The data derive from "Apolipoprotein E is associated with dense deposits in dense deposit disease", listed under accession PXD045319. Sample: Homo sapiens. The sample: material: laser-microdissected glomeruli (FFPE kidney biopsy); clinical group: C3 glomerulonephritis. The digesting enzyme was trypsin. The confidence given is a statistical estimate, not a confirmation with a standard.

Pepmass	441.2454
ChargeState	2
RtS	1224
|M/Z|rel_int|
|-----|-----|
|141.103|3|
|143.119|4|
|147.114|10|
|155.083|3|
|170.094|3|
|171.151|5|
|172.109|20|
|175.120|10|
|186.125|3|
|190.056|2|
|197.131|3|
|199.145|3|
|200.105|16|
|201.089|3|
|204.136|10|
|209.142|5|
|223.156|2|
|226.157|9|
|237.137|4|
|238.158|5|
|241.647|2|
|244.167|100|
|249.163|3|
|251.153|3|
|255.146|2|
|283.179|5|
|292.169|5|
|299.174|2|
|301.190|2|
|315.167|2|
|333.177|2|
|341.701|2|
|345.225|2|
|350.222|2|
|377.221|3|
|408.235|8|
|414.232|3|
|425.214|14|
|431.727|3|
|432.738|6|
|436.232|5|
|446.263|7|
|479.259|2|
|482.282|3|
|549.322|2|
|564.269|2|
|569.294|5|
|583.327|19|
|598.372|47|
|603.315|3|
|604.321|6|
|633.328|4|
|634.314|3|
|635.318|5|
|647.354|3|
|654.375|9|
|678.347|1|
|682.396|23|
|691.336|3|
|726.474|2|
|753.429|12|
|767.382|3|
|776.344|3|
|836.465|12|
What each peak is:
147.114  y1 +K
204.136  y2 +G
333.177  y3 +E
446.263  y4 +L
583.327  y5 +H
292.169  y5²⁺
682.396  y6 +V
341.701  y6²⁺
753.429  y7 +A
377.221  y7²⁺
200.105  b2 +(cam)-AA
299.174  b3 +V
436.232  b4 +H
549.322  b5 +L
186.125  y2-H2O
315.167  y3-H2O
172.109  a2
432.738  parent-NH3²⁺
350.222  int(VHL)
Proposed peptides:
1. (cam)-AAVHLEGK	fairly high
PTMs: carbamidomethylation on the N-terminus
Molecular formula: C38H64N12O12
Intensity explained: 31%
Backbone bonds with an ion: 7 of 7
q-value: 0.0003
Organism: Homo sapiens
Order not shown by the fragments: none